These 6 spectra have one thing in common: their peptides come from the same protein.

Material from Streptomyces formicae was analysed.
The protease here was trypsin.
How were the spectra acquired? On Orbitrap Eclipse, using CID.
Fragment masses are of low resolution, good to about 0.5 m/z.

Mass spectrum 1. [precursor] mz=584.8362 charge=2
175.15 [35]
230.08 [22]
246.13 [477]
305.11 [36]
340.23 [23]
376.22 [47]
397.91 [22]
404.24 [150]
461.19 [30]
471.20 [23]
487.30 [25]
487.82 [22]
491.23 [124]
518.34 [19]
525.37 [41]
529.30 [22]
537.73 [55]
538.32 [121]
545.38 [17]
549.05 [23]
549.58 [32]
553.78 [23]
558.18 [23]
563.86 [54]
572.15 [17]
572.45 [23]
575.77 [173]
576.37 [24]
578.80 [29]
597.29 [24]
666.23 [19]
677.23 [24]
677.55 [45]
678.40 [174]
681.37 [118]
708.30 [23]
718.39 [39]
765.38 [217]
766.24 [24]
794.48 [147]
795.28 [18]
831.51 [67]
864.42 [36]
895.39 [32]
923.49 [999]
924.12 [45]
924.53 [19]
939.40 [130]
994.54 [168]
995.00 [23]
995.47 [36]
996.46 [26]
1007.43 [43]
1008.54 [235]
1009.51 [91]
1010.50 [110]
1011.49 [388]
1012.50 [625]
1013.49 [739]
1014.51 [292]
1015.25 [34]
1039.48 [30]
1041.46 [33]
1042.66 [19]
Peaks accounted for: y1 +R 175.15, y2 +A 246.13, y6 708.30, y7 +G 765.38, b1 +[TMTpro]-V 404.24, b2 +G 461.19, b3 +G 518.34, b4 +Y 681.37, b5 +L 794.48, b6 +E 923.49, b7 +A 994.54, y4-NH3 471.20, a1 376.22, parent-H2O^2+ 575.77, y7 isotope 766.24
Assignment: [TMTpro]-VGGYLEAR
Certainty: 99%
Alternatives: none close

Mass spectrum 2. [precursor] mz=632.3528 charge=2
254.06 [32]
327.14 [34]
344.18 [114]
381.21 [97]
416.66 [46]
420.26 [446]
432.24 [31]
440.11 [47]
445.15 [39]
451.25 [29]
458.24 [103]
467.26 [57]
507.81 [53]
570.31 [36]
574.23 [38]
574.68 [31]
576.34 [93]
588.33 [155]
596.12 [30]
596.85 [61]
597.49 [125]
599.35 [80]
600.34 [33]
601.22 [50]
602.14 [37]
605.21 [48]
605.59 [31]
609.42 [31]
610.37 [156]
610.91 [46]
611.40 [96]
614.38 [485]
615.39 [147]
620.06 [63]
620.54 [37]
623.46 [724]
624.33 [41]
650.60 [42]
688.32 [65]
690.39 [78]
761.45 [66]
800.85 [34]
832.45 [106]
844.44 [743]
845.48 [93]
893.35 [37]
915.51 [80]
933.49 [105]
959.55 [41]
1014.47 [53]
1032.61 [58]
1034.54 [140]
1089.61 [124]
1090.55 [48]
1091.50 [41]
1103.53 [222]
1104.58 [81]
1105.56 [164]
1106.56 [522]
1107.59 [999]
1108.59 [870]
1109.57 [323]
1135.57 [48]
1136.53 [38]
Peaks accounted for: y4 432.24, y7 +NAA 688.32, y9 +GV 844.44, b1 +[TMTpro]-D 420.26, b3 +GV 576.34, b4 +N 690.39, b5 +A 761.45, b6 +A 832.45, b7 +T 933.49, b8 +V 1032.61, b9 +G 1089.61, b7-H2O 915.51, b8-H2O 1014.47, parent-H2O^2+ 623.46, y9 isotope 845.48, b9 isotope 1090.55
Assignment: [TMTpro]-DGVNAATVGR
Certainty: 99%
Alternatives: none close

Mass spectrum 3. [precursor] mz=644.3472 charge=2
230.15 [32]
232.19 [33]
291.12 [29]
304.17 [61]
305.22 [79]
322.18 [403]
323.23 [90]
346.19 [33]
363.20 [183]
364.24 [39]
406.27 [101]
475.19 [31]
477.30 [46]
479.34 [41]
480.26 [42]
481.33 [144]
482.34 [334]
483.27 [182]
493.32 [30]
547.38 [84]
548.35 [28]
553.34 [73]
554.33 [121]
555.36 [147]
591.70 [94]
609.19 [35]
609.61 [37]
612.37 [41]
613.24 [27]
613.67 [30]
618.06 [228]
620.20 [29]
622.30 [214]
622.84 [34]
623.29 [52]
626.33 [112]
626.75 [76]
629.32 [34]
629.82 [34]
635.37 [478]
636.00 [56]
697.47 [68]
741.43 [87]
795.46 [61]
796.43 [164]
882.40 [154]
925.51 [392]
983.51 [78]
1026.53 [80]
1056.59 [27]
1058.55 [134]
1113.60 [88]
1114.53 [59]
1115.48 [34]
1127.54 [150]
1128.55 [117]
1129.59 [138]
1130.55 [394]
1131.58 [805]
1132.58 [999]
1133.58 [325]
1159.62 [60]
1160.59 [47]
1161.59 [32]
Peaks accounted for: y3 +TSR 363.20, y7 795.46, y8 +S 882.40, b1 +[TMTpro]-T 406.27, b2 +S 493.32, b4 +FG 697.47, b5 +V 796.43, b6 +E 925.51, b7 +T 1026.53, b8 +S 1113.60, y3-NH3 346.19, b3-H2O 622.30, a3 612.37, parent-H2O^2+ 635.37, y3 isotope 364.24, b8 isotope 1114.53
Assignment: [TMTpro]-TSFGVETSR
Certainty: 99%
Alternatives: none close

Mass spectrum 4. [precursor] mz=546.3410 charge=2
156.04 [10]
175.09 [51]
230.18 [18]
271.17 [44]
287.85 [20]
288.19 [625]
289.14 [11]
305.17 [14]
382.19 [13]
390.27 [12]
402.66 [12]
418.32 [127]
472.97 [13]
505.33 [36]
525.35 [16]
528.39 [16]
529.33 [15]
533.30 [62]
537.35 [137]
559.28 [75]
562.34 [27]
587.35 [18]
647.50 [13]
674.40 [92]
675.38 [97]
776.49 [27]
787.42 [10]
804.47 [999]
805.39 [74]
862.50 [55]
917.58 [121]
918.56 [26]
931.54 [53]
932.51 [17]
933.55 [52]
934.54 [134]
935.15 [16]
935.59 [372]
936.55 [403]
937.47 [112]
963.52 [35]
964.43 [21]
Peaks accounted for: y1 +R 175.09, y2 +L 288.19, y6 674.40, b1 +[TMTpro]-I 418.32, b2 +S 505.33, b3 +G 562.34, b4 +I 675.38, b5 +E 804.47, b6 +L 917.58, y2-NH3 271.17, a5 776.49, parent-H2O^2+ 537.35, b5 isotope 805.39, b6 isotope 918.56
Assignment: [TMTpro]-ISGIELR
Certainty: 99%
Alternatives: none close

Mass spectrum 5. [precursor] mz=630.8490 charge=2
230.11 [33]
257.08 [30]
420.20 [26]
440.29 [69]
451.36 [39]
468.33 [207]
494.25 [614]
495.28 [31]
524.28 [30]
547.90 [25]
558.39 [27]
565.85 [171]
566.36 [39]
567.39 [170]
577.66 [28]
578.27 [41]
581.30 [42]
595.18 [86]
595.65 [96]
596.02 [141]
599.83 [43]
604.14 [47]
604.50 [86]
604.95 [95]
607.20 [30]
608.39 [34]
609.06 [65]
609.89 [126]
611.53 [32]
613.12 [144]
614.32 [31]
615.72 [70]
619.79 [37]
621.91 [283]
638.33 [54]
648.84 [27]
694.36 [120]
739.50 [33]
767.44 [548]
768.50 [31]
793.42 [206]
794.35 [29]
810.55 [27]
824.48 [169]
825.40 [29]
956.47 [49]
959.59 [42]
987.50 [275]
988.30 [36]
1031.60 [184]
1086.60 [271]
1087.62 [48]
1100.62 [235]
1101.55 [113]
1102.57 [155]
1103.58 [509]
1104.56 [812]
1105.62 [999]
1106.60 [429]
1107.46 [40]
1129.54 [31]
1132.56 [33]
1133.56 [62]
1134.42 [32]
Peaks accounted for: y4 494.25, y6 +AE 694.36, y7 +V 793.42, b1 +[TMTpro]-Y 468.33, b2 +V 567.39, b3 +A 638.33, b4 +E 767.44, b5 +G 824.48, b6 +Y 987.50, b7 +V 1086.60, y2-NH3 257.08, y3-NH3 420.20, a1 440.29, parent-H2O^2+ 621.91, y4 isotope 495.28, b4 isotope 768.50, y7 isotope 794.35, b5 isotope 825.40, b6 isotope 988.30, b7 isotope 1087.62
Assignment: [TMTpro]-YVAEGYVR
Certainty: 99%
Alternatives: none close

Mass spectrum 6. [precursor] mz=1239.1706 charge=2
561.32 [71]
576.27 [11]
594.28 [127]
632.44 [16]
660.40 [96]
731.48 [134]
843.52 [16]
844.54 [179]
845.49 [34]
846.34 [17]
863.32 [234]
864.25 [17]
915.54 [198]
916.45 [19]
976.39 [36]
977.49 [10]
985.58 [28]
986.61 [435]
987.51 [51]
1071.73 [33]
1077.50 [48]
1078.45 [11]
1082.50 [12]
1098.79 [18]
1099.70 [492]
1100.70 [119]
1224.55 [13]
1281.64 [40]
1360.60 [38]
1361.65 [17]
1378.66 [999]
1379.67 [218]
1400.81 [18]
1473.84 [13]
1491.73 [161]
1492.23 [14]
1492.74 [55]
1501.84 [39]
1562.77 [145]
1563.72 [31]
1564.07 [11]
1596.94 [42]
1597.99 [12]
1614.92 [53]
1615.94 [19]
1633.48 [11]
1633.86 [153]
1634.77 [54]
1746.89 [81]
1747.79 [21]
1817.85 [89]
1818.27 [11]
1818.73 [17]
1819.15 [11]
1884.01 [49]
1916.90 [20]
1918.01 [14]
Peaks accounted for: y6 594.28, y9 +PGD 863.32, y10 +L 976.39, y11 +T 1077.50, y13 +GF 1281.64, y14 +P 1378.66, y15 +L 1491.73, y16 +A 1562.77, y17 +A 1633.86, y18 +L 1746.89, y19 +A 1817.85, y20 +V 1916.90, b3 +[TMTpro]-AAN 561.32, b4 +V 660.40, b5 +A 731.48, b6 +L 844.54, b7 +A 915.54, b8 +A 986.61, b9 +L 1099.70, b12 +PGF 1400.81, b13 +T 1501.84, b14 +L 1614.92, b17 +PGD 1884.01, y14-H2O 1360.60, b14-H2O 1596.94, a9 1071.73, b6 isotope 845.49, y9 isotope 864.25, b7 isotope 916.45, y10 isotope 977.49, b8 isotope 987.51, y11 isotope 1078.45, b9 isotope 1100.70, y14 isotope 1379.67, y16 isotope 1563.72, y17 isotope 1634.77, y18 isotope 1747.79, y20 isotope 1918.01
Assignment: [TMTpro]-AANVALAALPGFTLPGDTSGSSR
Certainty: 99%
Alternatives: none close

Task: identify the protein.
o-succinylbenzoate synthase (KY5_7740, A0A291QMH2).

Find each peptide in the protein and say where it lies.
ISGIELR (3-9), TSFGVETSR (21-29), DGVNAATVGR (78-87), YVAEGYVR (151-158), VGGYLEAR (266-273), AANVALAALPGFTLPGDTSGSSR (299-321).

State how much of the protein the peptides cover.
Out of 367 residues, 65; that is 18%.